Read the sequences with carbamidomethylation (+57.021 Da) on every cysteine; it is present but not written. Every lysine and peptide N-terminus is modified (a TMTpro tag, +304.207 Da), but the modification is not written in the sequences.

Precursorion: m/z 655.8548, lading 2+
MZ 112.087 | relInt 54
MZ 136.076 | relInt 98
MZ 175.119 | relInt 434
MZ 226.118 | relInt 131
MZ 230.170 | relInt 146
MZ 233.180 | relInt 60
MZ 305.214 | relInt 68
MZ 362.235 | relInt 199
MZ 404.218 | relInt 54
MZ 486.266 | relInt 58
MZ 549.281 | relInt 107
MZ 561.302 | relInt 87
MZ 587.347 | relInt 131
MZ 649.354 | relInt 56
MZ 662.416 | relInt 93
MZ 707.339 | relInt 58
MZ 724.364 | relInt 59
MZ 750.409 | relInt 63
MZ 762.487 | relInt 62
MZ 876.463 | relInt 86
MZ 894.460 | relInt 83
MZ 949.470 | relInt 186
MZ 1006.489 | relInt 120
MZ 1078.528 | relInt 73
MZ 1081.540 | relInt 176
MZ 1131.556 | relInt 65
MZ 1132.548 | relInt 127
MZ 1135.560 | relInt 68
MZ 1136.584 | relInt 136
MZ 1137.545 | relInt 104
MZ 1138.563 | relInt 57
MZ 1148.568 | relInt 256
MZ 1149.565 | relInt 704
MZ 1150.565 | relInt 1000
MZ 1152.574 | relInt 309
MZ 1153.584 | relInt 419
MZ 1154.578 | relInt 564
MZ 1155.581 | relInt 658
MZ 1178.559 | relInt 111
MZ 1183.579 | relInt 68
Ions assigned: 175.12 = y(1)+ +R, 561.30 = y(5)+, 724.36 = y(6)+ +Y, 949.47 = y(8)+ +PQ, 362.24 = b(1)+ +G, 587.35 = b(3)+ +PQ, 750.41 = b(4)+ +Y, 894.46 = b(6)+ +GS, 1136.58 = b(8)+ +LE, 486.27 = y(4)-H2O+, 707.34 = y(6)-NH3+, 112.09 = immonium R-NH3, 136.08 = immonium Y, 305.21 = tag ion
ID: GPQYGSLER
Est. probability: 99%
Elemental formula: C51[13C]7H92N14[15N]2O18; Monoisotopic mass: 1309.6951 Da; Share of listed intensity explained: 23%; Bonds covered: 5 of 8; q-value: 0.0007; Observed mass: 1309.695 Da; Residues whose order the peaks leave open: P2-Q3, G5-S6, L7-E8

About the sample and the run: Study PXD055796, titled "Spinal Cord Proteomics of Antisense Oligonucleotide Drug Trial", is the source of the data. The sample under study is from Homo sapiens. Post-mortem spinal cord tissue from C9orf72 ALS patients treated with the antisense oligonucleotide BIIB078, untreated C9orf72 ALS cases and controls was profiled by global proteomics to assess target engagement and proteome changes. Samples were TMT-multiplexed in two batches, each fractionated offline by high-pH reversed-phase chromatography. The sample: run type: fraction series; material: spinal cord tissue; extract: high-pH reversed-phase peptide fraction; fraction: 56. Protease for the digest: trypsin. Fragmentation was carried out by HCD, with Orbitrap Astral as the instrument.